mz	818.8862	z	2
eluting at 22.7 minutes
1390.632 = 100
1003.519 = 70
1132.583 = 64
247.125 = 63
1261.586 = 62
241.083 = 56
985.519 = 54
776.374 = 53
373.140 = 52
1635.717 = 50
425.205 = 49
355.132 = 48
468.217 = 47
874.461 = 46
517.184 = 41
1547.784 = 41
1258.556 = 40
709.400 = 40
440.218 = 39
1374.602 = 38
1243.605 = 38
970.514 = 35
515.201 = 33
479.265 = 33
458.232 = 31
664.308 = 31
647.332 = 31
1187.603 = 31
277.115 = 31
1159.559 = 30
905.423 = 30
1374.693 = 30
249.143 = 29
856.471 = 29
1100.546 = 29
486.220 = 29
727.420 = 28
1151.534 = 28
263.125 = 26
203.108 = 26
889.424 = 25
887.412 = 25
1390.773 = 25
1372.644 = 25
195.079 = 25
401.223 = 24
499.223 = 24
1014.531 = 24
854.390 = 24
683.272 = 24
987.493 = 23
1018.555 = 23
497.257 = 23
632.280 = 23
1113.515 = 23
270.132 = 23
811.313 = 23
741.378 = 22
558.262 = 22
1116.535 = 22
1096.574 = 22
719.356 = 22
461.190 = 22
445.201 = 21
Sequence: EENIKIFEEEEVE (0.99)
Formula: C71H109N15O29
Error: +3.8 ppm
Cleavages seen: 8 of 12
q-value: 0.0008
Source protein: Integral membrane protein 2B (ITM2B, Q9Y287)
Protein positions: 116-128
Organism: Homo sapiens
What each peak is:
| m/z | ion |
|---|---|
| 247.125 | y2 |
| 1151.534 | y9 |
| 373.140 | b3 |
| 486.220 | b4 |
| 727.420 | b6 |
| 874.461 | b7 |
| 1003.519 | b8 |
| 1132.583 | b9 |
| 1261.586 | b10 |
| 1390.632 | b11 |
| 241.083 | b2-H2O |
| 355.132 | b3-H2O |
| 468.217 | b4-H2O |
| 709.400 | b6-H2O |
| 856.471 | b7-H2O |
| 985.519 | b8-H2O |
| 558.262 | b9-NH3^2+ |
| 1243.605 | b10-H2O |
| 1372.644 | b11-H2O |
| 277.115 | internal FE |
| 517.184 | internal EEEE |

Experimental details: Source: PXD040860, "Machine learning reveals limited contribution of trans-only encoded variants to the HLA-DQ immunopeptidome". Source species: Homo sapiens. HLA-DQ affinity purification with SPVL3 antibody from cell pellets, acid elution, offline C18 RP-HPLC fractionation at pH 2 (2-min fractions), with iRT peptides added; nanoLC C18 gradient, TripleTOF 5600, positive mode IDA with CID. Sample details: run type: fraction series; strain: IHW09031; material: HLA-homozygous B lymphoblastoid cells; medium: RPMI with 15% fetal bovine serum and sodium pyruvate; extract: HLA-DQ-bound peptides (SPVL3 antibody affinity eluate); fraction: RP-HPLC fraction 21. The experiment did not involve protease digestion of the sample. The spectra were recorded on TripleTOF 5600.